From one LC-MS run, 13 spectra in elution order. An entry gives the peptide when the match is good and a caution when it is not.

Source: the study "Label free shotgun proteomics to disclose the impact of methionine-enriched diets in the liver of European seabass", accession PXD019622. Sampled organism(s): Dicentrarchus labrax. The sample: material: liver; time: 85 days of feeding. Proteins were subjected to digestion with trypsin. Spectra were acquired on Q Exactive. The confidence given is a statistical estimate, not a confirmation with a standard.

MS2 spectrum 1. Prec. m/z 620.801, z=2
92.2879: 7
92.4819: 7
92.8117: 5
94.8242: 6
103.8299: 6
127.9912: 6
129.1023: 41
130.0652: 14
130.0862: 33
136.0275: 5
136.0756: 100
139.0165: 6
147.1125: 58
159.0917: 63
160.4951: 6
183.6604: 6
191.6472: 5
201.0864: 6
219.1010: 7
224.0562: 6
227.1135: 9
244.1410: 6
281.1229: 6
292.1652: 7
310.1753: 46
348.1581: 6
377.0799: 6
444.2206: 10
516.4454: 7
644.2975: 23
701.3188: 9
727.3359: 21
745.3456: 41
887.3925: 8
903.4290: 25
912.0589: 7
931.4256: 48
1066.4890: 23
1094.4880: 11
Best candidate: none found

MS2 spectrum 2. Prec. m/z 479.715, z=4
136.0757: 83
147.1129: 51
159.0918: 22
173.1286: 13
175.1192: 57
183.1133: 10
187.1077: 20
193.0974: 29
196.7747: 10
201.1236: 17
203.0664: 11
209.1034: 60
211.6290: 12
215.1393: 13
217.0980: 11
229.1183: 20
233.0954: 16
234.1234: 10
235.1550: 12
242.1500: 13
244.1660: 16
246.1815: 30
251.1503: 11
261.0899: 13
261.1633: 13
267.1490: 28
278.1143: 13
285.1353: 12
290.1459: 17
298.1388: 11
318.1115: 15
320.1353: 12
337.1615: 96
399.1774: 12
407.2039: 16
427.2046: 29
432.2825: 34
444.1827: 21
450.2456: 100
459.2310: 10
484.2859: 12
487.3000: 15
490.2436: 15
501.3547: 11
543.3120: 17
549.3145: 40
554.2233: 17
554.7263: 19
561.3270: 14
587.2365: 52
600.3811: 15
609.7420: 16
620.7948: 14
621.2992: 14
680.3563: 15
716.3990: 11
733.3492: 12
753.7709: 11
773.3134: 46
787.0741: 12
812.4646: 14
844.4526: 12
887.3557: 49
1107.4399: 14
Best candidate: no confident match

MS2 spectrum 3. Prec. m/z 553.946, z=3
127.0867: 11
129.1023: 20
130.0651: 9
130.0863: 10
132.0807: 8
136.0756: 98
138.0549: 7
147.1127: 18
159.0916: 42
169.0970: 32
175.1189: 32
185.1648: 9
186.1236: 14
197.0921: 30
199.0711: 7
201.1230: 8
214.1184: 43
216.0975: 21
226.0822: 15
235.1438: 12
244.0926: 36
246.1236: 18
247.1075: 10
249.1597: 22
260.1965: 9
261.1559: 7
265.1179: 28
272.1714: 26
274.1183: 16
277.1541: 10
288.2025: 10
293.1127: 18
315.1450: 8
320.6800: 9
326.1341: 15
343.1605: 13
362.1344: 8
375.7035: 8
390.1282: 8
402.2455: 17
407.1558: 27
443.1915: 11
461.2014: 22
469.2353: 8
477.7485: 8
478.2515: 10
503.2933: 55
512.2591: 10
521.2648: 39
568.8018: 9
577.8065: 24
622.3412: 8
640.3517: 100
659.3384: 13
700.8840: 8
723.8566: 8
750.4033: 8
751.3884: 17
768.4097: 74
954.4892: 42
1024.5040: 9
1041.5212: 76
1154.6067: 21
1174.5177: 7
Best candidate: no confident match

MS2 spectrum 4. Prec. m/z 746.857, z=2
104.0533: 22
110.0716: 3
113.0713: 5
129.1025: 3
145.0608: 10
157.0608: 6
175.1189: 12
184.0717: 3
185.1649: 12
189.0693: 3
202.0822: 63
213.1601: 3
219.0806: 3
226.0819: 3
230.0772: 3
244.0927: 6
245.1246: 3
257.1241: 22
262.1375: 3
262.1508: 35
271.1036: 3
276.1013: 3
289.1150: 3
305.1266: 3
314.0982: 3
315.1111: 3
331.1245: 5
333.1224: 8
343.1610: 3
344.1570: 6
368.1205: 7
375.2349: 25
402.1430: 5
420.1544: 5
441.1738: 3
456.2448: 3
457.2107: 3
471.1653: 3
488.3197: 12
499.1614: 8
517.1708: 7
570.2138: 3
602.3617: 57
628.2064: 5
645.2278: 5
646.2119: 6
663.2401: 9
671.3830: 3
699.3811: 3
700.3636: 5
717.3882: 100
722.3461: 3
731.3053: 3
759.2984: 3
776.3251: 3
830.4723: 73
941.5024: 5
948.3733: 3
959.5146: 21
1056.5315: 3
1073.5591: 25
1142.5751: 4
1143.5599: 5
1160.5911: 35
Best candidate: not identified

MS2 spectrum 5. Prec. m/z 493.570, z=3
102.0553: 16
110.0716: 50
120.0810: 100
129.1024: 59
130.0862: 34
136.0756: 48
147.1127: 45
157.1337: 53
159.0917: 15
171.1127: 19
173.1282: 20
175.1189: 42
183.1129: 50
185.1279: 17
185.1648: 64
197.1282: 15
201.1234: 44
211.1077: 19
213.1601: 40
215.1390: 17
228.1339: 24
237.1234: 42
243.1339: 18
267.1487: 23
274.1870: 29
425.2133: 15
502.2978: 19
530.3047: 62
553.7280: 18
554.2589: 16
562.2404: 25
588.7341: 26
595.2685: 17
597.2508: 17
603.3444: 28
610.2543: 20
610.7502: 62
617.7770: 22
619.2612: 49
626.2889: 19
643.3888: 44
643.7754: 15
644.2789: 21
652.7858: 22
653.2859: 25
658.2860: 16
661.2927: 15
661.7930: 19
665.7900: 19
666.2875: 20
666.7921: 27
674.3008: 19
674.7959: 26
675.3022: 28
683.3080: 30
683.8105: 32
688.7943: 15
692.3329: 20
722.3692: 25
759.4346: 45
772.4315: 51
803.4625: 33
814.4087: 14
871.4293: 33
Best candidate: none found

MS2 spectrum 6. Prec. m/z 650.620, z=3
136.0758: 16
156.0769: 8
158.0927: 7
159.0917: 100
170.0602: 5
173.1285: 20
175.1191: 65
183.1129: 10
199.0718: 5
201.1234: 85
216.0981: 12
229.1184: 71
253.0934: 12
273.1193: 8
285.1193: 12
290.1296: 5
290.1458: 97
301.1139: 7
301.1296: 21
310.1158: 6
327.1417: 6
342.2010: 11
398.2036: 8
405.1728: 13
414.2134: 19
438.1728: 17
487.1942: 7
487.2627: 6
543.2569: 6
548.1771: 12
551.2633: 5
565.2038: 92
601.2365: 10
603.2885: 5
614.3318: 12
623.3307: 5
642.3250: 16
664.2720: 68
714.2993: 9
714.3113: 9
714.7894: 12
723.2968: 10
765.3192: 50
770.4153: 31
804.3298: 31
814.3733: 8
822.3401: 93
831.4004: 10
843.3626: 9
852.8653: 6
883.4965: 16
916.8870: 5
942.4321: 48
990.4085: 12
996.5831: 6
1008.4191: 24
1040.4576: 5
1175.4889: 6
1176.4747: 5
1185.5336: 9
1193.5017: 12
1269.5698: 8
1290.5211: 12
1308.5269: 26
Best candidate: none found

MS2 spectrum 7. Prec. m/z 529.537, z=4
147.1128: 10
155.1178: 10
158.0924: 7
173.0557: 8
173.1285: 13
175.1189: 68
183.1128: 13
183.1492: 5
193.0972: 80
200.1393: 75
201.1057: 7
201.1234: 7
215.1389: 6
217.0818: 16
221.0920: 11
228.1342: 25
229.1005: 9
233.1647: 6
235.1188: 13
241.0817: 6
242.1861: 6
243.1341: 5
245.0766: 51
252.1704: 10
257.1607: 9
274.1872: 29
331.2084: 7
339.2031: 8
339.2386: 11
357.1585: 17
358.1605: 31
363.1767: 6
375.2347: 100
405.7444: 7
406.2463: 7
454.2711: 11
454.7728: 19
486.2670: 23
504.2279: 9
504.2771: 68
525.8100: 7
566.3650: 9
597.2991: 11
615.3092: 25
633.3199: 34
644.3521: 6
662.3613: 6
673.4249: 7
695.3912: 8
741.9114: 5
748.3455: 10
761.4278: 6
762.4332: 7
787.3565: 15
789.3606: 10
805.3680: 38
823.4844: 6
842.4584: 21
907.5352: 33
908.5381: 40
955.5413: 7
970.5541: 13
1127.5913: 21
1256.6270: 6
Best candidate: not identified

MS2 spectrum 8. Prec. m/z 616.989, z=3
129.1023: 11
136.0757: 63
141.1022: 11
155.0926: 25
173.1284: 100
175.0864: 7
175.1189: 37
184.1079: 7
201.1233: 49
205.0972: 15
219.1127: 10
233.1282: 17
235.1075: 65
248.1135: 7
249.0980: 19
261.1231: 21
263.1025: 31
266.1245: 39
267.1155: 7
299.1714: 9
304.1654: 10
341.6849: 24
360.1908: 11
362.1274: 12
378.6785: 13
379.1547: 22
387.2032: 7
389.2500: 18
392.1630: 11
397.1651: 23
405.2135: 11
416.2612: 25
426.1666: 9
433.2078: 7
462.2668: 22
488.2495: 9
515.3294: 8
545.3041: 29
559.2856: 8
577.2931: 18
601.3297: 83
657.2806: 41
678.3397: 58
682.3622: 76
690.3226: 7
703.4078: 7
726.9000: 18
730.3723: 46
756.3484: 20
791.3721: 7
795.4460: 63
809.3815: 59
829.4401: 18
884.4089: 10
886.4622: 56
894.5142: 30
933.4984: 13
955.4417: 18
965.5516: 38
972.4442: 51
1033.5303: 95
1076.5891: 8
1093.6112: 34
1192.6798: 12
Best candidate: no peptide assigned

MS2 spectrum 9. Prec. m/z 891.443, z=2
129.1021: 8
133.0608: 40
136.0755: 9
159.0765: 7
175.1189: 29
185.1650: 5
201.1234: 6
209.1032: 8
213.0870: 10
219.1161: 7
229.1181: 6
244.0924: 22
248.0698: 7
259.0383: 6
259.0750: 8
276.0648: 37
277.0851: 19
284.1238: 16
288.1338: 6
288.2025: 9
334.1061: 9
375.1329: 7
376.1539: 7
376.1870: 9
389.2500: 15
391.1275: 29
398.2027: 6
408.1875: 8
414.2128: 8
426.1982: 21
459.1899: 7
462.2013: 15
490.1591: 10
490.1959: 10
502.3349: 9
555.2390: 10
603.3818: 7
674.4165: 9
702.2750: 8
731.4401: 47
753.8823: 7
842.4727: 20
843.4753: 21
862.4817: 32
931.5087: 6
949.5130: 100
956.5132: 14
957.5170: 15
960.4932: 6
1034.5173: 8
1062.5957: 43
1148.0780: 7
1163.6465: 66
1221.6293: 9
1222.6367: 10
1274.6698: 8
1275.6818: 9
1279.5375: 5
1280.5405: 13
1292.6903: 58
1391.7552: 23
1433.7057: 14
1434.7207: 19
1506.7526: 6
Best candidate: unidentified

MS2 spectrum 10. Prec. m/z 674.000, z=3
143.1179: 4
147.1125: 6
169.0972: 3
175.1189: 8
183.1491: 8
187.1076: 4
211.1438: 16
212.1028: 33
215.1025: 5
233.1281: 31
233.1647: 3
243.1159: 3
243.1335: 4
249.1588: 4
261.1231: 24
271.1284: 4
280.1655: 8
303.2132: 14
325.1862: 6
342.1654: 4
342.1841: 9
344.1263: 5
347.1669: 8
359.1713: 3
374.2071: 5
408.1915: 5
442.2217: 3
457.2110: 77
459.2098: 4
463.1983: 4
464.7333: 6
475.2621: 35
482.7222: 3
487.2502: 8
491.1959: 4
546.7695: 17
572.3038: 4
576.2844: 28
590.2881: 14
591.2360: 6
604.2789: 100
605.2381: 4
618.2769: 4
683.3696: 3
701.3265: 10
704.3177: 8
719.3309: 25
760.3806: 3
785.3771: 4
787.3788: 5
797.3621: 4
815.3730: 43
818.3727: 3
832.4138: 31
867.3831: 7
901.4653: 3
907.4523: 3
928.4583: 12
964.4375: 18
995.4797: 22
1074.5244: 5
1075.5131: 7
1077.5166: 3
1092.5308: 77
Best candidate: not identified

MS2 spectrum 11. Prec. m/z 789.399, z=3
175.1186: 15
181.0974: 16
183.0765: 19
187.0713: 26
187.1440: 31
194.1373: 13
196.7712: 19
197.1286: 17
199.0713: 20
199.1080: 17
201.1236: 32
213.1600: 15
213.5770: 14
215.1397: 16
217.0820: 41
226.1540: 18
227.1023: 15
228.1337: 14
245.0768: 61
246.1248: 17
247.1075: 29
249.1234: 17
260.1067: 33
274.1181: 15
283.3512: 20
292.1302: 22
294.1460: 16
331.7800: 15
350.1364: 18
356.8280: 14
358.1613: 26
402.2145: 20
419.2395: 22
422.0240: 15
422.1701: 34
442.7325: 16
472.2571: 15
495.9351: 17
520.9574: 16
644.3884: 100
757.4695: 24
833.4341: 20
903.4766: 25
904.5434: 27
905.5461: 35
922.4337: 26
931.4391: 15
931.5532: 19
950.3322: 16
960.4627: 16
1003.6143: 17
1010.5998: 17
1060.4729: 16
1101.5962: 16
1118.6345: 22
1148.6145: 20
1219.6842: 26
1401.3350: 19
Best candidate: no peptide assigned

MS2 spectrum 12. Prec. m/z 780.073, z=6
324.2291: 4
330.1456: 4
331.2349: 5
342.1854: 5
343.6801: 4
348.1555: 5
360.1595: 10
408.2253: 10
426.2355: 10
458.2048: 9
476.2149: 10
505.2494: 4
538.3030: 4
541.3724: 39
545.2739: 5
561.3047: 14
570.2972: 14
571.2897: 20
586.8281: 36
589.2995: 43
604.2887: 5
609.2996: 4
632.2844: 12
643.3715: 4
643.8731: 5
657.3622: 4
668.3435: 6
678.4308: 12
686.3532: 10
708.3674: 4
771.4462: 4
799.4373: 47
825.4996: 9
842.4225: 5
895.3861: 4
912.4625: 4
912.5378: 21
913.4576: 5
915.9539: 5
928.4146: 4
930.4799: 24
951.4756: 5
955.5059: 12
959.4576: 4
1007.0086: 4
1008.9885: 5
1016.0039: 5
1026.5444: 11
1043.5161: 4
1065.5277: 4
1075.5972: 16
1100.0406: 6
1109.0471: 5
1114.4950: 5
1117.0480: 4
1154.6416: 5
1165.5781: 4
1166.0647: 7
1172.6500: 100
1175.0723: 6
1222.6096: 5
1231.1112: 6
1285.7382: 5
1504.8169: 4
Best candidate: none found

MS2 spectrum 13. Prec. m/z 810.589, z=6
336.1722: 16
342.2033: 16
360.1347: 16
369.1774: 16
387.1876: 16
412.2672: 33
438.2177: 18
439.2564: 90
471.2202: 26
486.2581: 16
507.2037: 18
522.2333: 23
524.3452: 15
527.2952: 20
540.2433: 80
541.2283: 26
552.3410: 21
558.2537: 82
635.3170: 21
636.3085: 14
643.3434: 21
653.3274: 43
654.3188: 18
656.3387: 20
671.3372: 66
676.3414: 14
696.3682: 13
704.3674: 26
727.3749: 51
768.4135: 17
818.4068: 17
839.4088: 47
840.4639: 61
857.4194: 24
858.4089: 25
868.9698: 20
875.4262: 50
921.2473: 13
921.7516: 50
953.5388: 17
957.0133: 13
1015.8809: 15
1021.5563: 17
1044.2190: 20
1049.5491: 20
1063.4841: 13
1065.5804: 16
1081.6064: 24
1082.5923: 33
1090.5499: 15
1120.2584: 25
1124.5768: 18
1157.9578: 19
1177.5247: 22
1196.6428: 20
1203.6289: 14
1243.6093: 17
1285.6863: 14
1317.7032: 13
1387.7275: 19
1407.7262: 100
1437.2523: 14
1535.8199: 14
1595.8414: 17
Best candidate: unknown